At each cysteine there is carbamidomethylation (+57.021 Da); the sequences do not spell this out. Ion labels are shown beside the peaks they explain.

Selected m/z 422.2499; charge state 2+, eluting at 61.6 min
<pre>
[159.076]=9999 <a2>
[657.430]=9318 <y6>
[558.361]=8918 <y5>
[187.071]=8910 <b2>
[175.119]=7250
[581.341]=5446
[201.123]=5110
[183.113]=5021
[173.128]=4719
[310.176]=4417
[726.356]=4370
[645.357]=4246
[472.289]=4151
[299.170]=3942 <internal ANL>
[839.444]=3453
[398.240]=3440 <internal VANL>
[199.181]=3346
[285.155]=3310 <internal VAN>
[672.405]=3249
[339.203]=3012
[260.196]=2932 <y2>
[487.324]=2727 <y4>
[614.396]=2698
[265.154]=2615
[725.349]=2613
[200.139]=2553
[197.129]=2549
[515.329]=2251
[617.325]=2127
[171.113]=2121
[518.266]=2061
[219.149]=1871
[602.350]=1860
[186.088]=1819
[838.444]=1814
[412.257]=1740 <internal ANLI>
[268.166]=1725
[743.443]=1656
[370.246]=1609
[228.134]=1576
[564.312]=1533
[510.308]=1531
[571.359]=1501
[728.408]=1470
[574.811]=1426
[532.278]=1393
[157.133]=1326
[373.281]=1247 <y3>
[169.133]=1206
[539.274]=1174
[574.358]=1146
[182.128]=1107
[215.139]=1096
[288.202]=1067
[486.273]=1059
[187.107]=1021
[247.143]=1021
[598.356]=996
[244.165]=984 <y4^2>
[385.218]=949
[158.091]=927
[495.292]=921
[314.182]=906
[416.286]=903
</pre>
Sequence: GEVANLIK
ID confidence: confident
Not ruled out: none in contention
PTMs: none | Formula: C37H66N10O12 | Calculated mass: 842.4862 Da | Precursor error: -1.1 ppm | Bond coverage: 5 of 7 | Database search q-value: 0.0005 | Organism: Aquifex aeolicus | Observed mass: 842.485 Da | Order not fixed by the main ion series: G1-E2, I7-K8

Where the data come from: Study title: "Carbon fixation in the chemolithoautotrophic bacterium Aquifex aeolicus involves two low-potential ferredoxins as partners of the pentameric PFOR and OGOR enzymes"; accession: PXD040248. The sample is from Aquifex aeolicus. Sample conditions: strain: VF5; material: cells; medium: SME mineral medium with thiosulfate under H2/CO2; time: late exponential phase; extract: total protein extract (5% SDS), S-Trap digestion. Proteins were cut into peptides with trypsin. The mass spectrometer used was Q Exactive, with HCD as the fragmentation method.